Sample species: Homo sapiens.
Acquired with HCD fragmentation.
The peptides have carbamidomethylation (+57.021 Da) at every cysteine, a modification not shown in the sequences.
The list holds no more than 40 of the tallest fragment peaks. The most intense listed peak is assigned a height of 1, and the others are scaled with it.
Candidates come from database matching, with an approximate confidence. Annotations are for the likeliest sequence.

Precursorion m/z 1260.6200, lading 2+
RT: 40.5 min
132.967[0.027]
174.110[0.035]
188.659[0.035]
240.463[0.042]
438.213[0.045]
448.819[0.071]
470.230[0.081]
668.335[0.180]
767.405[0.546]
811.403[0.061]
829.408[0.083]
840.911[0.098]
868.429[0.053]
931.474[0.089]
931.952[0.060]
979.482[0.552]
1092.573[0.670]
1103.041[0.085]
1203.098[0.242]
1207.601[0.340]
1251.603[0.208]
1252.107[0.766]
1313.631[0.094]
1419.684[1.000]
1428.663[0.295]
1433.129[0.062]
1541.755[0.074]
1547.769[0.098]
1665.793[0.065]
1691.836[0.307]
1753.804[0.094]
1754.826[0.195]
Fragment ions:
  470.230 b5-H2O
  668.335 y5
  767.405 y6
  811.403 b9-H2O
  829.408 b9
  868.429 b10-H2O
  931.474 y17^2+
  979.482 y8
  1092.573 y9
  1103.041 y21^2+
  1203.098 y23^2+
  1207.601 y10
  1251.603 p-H2O^2+
  1252.107 p-NH3^2+
  1313.631 b14
  1419.684 y12
  1428.663 b15
  1541.755 b16
  1547.769 y13
  1691.836 y15
  1753.804 b18
Hits:
#1 DSLTAGNGIGSKPDDLPDVTTQYR (prob. 0.90)
Calculated monoisotopic mass: 2519.2140 Da
Precursor error: +4.6 ppm
Share of listed intensity explained: 89%
Species: Homo sapiens
Neutral mass: 2519.225 Da